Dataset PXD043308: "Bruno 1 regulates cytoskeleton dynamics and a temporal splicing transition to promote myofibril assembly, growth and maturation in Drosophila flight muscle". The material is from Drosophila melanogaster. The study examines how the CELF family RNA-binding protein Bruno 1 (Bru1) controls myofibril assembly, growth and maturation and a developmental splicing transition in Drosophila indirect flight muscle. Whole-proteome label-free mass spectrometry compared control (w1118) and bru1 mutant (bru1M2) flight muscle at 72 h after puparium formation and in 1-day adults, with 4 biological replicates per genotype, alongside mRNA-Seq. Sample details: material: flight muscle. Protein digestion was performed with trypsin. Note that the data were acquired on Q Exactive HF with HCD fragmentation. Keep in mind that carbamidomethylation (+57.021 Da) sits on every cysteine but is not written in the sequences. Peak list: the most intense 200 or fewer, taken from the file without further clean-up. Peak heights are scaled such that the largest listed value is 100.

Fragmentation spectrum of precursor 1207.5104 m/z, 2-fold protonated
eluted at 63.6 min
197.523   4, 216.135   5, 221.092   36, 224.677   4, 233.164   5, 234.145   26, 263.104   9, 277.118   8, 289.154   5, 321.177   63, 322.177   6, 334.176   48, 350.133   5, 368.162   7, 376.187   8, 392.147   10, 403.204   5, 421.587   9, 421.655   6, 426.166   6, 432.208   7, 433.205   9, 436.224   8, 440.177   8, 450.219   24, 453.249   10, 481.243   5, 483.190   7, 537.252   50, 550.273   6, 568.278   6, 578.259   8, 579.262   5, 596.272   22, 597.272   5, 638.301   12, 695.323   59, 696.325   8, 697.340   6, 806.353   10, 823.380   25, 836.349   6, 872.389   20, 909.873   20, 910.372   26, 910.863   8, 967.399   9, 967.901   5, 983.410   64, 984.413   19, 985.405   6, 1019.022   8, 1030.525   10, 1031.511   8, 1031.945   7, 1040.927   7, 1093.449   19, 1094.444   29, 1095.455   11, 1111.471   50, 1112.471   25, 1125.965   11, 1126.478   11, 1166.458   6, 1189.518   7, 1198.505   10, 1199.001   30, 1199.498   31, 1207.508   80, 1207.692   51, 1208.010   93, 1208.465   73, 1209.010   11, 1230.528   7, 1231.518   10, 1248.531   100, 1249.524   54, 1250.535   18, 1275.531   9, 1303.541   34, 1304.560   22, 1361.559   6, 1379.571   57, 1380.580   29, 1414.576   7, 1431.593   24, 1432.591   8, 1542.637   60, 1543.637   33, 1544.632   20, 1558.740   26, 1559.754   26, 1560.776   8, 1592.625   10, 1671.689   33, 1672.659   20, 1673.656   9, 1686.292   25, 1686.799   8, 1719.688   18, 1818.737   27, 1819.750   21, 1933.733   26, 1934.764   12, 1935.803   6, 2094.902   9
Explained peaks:
216.135,y2-H2O
221.092,b2
234.145,y2
263.104,internal FD
277.118,internal FE
321.177,y3
322.177,y3 13C
334.176,b3
376.187,internal LFD
392.147,internal DFE
432.208,y4-H2O
433.205,internal GLFD
450.219,y4
453.249,a4
481.243,b4
537.252,y5
568.278,a5
578.259,b5-H2O
579.262,b5-H2O 13C
596.272,b5
597.272,b5 13C
638.301,y6
695.323,y7
696.325,y7 13C
806.353,y8-NH3
823.380,y8
836.349,y14^2
872.389,b7
909.873,y15^2
910.372,y15^2 13C
967.399,y16^2
967.901,y16^2 13C
983.410,y9
984.413,y9 13C
1040.927,y17^2
1093.449,y10-H2O
1094.444,y10-NH3
1095.455,y10-NH3 13C
1111.471,y10
1112.471,y10 13C
1125.965,y19^2
1198.505,prec-H2O^2
1199.001,prec-NH3^2
1199.498,prec-NH3^2 13C
1207.508,prec^2
1208.010,prec^2 13C
1230.528,y11-H2O
1231.518,y11-NH3
1248.531,y11
1249.524,y11 13C
1250.535,y11 13C2
1303.541,b10
1361.559,y12-H2O
1379.571,y12
1380.580,y12 13C
1414.576,b11-NH3
1431.593,b11
1432.591,b11 13C
1542.637,y13
1543.637,y13 13C
1544.632,y13 13C2
1671.689,y14
1719.688,b13
1818.737,y15
1819.750,y15 13C
First choice: YGLFDFEYMHQCQGTSESSK
Estimated confidence: 0.99
Modified residues: only the fixed ones; Intensity explained: 76%; Backbone bonds with an ion: 18 of 19; Protein match: Cofilin/actin-depolymerizing factor homolog (tsr, P45594); Position in protein: 66-85; Species: Drosophila melanogaster; Precursor neutral mass: 2413.006 Da